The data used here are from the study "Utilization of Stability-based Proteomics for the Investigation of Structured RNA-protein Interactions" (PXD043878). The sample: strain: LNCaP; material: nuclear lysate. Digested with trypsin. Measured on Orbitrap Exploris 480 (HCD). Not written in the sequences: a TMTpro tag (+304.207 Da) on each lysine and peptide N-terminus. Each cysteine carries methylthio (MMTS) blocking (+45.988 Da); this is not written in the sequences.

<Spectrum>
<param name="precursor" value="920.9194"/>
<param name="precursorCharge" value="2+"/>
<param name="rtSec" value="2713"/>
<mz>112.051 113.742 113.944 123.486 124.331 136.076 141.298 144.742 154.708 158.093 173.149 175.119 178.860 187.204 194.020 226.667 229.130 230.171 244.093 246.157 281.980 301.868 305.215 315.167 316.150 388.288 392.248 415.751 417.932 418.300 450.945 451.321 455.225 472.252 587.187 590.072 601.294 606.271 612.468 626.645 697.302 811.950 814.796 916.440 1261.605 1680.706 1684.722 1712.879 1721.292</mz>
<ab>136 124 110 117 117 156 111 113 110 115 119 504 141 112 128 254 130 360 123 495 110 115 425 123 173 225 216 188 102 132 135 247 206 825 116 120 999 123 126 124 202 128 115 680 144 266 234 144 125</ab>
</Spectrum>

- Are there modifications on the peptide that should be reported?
  No.

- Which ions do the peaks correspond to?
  [(601.294, "y5"), (472.252, "y4"), (916.440, "y8"), (175.119, "y1"), (246.157, "y2"), (305.215, "intact tag"), (455.225, "y4-NH3"), (697.302, "b3"), (316.150, "LDS internal"), (229.130, "y2-NH3"), (158.093, "y1-NH3")]

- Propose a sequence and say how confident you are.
  1. CENLDSLDEPEAR (prob. 0.99)

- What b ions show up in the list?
  b3.